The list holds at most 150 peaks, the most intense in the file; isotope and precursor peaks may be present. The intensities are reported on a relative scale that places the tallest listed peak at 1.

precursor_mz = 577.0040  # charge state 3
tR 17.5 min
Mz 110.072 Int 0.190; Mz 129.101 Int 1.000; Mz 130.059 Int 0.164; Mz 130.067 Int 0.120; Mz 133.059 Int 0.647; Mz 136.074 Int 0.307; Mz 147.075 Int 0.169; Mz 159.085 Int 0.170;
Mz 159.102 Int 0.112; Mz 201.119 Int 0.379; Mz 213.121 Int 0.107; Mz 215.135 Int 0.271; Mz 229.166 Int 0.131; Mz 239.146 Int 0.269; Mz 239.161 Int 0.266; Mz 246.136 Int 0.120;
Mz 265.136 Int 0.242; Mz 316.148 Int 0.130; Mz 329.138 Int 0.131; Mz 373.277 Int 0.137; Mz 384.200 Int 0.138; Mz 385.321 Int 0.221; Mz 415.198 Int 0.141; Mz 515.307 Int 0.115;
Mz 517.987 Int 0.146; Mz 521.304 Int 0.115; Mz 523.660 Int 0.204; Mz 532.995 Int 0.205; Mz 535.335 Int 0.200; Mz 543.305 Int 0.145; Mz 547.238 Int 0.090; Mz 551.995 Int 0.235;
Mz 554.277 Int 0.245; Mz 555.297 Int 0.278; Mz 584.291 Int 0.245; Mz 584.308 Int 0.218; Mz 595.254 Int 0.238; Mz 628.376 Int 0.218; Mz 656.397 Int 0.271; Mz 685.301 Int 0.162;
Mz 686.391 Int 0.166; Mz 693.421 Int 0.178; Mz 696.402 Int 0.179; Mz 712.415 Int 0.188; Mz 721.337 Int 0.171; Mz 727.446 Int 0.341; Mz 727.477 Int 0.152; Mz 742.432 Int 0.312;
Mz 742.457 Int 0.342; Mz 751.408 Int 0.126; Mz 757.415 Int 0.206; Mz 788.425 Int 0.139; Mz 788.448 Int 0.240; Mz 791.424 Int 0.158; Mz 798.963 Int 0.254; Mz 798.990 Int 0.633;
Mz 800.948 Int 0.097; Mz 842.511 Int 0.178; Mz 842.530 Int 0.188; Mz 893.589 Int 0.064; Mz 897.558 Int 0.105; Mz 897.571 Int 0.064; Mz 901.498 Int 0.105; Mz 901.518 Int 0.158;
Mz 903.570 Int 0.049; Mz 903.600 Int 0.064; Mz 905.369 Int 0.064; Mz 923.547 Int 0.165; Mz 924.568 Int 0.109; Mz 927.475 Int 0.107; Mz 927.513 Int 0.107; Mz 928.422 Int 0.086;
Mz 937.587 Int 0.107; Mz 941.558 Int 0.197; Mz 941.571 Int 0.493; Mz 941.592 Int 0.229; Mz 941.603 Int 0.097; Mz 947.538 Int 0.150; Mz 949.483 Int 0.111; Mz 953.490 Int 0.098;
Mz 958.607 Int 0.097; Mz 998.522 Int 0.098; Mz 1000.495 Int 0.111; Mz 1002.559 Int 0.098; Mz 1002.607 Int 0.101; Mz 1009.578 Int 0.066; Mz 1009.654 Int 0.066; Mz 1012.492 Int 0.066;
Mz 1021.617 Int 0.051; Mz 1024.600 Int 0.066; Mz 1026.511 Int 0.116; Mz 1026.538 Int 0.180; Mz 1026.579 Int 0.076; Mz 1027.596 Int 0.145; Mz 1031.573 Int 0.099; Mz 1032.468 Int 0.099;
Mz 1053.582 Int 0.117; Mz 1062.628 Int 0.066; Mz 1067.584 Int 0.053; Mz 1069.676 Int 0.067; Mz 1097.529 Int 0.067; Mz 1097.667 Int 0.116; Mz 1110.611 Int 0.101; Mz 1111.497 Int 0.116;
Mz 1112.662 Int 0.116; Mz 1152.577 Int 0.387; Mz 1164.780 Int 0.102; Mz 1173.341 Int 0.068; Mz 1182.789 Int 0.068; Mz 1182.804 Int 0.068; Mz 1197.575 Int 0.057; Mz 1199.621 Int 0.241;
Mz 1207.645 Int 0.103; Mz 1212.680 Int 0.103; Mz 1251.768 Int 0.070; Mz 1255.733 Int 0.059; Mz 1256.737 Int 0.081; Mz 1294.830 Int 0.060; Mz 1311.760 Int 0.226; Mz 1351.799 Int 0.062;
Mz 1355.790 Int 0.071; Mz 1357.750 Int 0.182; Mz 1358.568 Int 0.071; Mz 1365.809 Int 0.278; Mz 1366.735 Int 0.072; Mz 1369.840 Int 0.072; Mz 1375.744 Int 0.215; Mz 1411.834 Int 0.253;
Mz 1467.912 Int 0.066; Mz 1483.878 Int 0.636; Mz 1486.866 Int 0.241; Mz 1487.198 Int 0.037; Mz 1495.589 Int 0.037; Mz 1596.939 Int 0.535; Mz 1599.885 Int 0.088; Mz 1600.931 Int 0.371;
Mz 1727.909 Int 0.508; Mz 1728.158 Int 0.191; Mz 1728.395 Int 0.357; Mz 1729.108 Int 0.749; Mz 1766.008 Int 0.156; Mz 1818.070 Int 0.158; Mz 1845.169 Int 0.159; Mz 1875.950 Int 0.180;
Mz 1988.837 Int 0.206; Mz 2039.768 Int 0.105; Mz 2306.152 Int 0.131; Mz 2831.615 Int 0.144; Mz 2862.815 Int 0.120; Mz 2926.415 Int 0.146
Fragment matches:
y2: 133.059
y3: 246.136
y5: 547.238
y7: 788.425
y8: 901.518
y9: 1002.559
y14++: 751.408
y15: 1600.931
y15++: 800.948
b4++: 229.166
b6: 628.376
b7: 727.446
b9: 941.571
b10: 1069.676
b10++: 535.335
b11: 1182.789
b13: 1483.878
b13++: 742.432
b14: 1596.939
b14++: 798.990
b9-H2O: 923.547
b9-NH3: 924.568
b11-H2O: 1164.780
b12-NH3: 1351.799
internal IWD: 415.198
Top candidate: KVTKGNVTIKIWDIGG
Reliability: high, 99%
Monoisotopic mass: 1727.9934 Da
Bond coverage: 11 of 15
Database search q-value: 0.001
Protein match: ADP-ribosylation factor-like protein 8B (ARL8B, Q9NVJ2)
Neutral mass: 1727.990 Da
Residues the ladder does not order: T3-K4, G5-N6, W12-D13

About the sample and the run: The sample was prepared from Homo sapiens. The sample: run type: fraction series; strain: IHW09060; material: HLA-homozygous B lymphoblastoid cells; medium: RPMI with 15% fetal bovine serum and sodium pyruvate; extract: HLA-DQ-bound peptides (SPVL3 antibody affinity eluate); fraction: RP-HPLC fraction 22. There was no protease digestion in this experiment. Analysis was carried out on TripleTOF 5600.